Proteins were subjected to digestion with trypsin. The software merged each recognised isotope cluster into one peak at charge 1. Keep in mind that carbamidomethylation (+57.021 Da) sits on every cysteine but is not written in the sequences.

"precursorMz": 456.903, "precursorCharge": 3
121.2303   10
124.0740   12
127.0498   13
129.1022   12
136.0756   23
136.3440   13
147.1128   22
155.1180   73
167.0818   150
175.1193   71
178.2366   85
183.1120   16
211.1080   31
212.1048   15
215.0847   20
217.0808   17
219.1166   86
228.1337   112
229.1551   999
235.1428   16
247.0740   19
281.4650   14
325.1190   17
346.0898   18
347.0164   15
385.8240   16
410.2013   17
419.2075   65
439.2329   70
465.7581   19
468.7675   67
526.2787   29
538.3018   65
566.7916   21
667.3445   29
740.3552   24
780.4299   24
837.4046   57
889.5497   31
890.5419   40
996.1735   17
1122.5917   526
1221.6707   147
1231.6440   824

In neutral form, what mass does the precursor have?
1367.687 Da, obtained as 3 × (m/z − 1.00728).

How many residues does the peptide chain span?
11 residues.

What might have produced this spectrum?
1) M[+15.9949]VADRIEVYTR, probability 0.99

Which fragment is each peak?
- 1122.5917: y9
- 1221.6707: y10
- 219.1166: a2
- 175.1193: y1
- 439.2329: y3
- 468.7675: y7++
- 538.3018: y4
- 667.3445: y5
- 526.2787: y8++
- 780.4299: y6
- 136.0756: imm Y
- 183.1120: b2-CH4SO

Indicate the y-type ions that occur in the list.
y1, y3, y4, y5, y6, y7, y8, y9 and y10.